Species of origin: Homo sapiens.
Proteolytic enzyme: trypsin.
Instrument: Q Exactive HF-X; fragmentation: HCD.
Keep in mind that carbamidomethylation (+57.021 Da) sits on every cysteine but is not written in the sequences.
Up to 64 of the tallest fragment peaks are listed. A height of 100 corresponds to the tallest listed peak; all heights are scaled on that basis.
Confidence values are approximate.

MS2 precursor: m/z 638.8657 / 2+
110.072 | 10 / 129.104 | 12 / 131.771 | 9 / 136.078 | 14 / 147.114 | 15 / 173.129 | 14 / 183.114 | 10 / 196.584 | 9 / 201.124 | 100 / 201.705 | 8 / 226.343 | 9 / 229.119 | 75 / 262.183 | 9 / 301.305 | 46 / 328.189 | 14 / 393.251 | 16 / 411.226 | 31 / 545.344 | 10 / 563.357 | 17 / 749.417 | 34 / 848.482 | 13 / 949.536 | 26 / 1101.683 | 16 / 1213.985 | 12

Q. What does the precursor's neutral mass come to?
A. 1275.717 Da, found by subtracting 1.00728 from the m/z and multiplying the difference by 2.

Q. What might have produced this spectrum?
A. DIVTVAN(+0.98)AVFVK, 0.98

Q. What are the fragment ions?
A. {"129.104": "y(1)-H2O", "147.114": "y(1)", "201.124": "a(2)", "229.119": "b(2)", "328.189": "b(3)", "393.251": "y(3)", "411.226": "b(4)-H2O", "563.357": "y(5)", "749.417": "y(7)", "848.482": "y(8)", "949.536": "y(9)"}

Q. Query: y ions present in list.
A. y1, y3, y5, y7, y8 and y9.

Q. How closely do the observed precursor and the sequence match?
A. Theoretical m/z = 638.8610, thus error = +7.4 ppm.

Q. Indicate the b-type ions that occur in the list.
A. b2 and b3.